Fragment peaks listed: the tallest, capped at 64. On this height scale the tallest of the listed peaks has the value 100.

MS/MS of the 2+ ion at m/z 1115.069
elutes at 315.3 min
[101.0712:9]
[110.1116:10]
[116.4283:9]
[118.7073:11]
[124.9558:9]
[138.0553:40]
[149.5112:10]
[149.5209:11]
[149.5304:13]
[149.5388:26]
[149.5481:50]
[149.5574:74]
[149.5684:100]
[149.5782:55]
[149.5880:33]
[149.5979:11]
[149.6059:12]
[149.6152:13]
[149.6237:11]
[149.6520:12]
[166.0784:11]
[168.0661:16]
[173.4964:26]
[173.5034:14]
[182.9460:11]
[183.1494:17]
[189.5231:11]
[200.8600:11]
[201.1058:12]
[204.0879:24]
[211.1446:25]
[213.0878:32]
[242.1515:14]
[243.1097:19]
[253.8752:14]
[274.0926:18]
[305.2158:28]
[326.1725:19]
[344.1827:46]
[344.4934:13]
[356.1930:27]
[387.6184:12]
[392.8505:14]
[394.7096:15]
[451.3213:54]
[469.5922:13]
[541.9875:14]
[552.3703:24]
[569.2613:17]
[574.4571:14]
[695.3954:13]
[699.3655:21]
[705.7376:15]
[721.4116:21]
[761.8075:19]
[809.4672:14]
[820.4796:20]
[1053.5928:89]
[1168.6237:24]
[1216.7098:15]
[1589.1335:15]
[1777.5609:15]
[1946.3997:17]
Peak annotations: imm(Q) 101.07 | b2-H2O 213.09 | whole tag 305.22 | b3-H2O 326.17 | b3 344.18 | int. IQN 356.19 | y1 451.32 | y2 552.37 | b5-NH3 569.26 | b6 699.37 | y4-NH3 721.41 | y5 809.47 | y7 1053.59 | y8 1168.62
Ranking:
1. [+42.0106]-STIQNLQSFDPFADATK[+304.2071]	90%
Modifications: acetylation on the N-terminus and a TMTpro tag on K17
Molecular formula: C93[13C]7H154N22[15N]2O33
Theoretical neutral mass: 2228.1286 Da
Intensity explained: 30%
Protein: Eukaryotic translation initiation factor 1b (Eif1b, Q9CXU9)
Protein positions: 2-18
Protein's organism: Mus musculus

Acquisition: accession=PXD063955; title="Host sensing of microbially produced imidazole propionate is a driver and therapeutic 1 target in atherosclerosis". Derived from Mus musculus. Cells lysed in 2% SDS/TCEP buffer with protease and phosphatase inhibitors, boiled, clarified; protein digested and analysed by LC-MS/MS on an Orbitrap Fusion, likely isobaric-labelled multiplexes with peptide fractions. Enzyme used for proteolysis: trypsin. Fragmentation was carried out by HCD, with Orbitrap Fusion as the instrument.